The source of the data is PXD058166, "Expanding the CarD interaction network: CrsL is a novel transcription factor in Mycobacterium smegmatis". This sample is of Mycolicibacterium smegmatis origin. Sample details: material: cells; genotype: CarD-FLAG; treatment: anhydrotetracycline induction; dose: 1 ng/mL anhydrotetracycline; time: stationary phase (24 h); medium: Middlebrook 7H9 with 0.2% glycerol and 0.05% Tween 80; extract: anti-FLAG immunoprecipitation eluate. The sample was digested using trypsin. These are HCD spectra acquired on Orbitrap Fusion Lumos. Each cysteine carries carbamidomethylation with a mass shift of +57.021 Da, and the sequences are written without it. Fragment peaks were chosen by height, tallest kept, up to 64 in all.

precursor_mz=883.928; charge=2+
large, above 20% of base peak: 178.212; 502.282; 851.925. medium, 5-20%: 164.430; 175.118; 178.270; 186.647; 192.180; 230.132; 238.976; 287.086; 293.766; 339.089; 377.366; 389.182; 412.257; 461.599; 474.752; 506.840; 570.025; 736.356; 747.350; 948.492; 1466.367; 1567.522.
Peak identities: 175.118 y1 +R, 502.282 y4 +NGR, 948.492 y8, 474.752 y8 2+, 389.182 b3 +M(+15.99)LQ, 747.350 y6-NH3, 851.925 precursor-CH4SO 2+
Candidates:
#1 M(+15.99)LQESVDALFDNGRR - very likely
Mods: oxidation on M1; Formula: C73H119N23O26S; Calculated monoisotopic mass: 1765.8417 Da; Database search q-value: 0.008; Taxon: Mycolicibacterium smegmatis; Order taken from the database: M1-Q3, E4-D7, A8-D11, N12-R14